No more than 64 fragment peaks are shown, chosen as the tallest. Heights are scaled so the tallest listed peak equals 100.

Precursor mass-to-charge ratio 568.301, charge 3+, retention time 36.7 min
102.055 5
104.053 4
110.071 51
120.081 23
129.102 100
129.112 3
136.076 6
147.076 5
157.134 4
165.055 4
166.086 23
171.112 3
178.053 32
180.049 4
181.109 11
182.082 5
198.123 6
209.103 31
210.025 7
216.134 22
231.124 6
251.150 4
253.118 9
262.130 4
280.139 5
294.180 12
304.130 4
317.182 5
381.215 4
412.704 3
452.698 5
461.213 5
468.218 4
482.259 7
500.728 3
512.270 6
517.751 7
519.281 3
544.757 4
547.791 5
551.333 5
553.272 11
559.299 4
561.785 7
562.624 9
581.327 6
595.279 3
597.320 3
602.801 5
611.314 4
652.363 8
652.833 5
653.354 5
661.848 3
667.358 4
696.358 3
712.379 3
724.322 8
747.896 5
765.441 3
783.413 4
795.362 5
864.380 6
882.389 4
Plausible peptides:
  HAATSKNNNLAVTSKF (confident, 99%)
Backbone bonds with an ion: 12 of 15
Source protein: V-type proton ATPase subunit C 1 (ATP6V1C1, P21283)
Position in protein: 23-38
Residues the ladder does not order: T4-S5, K6-N8
Identified fragments: 110.071 [Imm-H]; 120.081 [Imm-F]; 166.086 [y1]; 171.112 [internal AV]; 181.109 [a2]; 198.123 [internal SK-H2O]; 209.103 [b2]; 216.134 [internal SK]; 262.130 [b3-H2O]; 280.139 [b3]; 294.180 [y2]; 317.182 [internal TSK]; 381.215 [y3]; 412.704 [b8^2+]; 461.213 [b9-NH3^2+]; 468.218 [b5]; 482.259 [y4]; 517.751 [b10-NH3^2+]; 553.272 [b11-NH3^2+]; 561.785 [b11^2+]; 562.624 [p-NH3^3+]; 581.327 [y5]; 602.801 [b12-NH3^2+]; 611.314 [b12^2+]; 652.363 [y6]; 652.833 [b13-H2O^2+]; 661.848 [b13^2+]; 696.358 [b14-H2O^2+]; 712.379 [y13^2+]; 747.896 [y14^2+]; 765.441 [y7]; 783.413 [y15^2+]

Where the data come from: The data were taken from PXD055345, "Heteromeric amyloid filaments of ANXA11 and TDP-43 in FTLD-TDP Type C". The sample was taken from Homo sapiens. Experimental condition: material: prefrontal cortex, sarkosyl-insoluble filament extract; clinical group: FTLD-TDP type C; extract: sarkosyl-insoluble, chymotrypsin digest; fraction: 4. Peptides were generated by digestion with chymotrypsin. The instrument was Q Exactive Plus, and the fragmentation method was HCD.